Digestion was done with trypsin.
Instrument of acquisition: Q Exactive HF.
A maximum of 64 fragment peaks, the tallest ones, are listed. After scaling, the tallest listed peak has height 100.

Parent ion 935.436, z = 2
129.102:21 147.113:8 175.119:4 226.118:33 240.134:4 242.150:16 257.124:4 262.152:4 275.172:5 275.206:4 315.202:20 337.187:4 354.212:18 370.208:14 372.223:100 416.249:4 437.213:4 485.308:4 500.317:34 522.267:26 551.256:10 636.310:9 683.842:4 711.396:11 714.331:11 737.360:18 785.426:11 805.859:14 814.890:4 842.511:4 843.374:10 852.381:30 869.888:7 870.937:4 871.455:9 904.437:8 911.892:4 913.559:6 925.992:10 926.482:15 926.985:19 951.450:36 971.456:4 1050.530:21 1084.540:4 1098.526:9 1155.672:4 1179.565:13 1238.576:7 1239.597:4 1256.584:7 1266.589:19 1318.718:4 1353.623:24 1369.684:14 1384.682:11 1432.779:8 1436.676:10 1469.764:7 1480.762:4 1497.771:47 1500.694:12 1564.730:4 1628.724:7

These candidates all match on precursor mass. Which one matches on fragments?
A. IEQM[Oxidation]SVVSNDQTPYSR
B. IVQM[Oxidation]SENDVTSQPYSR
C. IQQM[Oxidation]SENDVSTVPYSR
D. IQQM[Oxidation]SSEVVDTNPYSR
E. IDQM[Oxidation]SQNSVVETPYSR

D, which is IQQM[Oxidation]SSEVVDTNPYSR. Matches among the b and y ions: 3 for A, 4 for B, 8 for C, 14 for D and 4 for E.

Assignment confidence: secure, 99%
Ions assigned: 175.119 [y_1] | 242.150 [b_2] | 262.152 [y_2] | 370.208 [b_3] | 522.267 [y_4] | 636.310 [y_5] | 737.360 [y_6] | 805.859 [y_14-18^2] | 852.381 [y_7] | 869.888 [y_15-18^2] | 951.450 [y_8] | 1050.530 [y_9] | 1179.565 [y_10] | 1266.589 [y_11] | 1353.623 [y_12] | 1564.730 [y_14-64] | 1628.724 [y_14]
Probable second peptide in the scan: KLGEHNYELAASALPQK/2 at m/z 935.00, with 147.113 [y_1] | 275.172 [y_2] | 372.223 [y_3] | 485.308 [y_4] | 971.456 [b_8] | 1084.540 [b_9] | 1384.682 [b_13] | 1497.771 [b_14]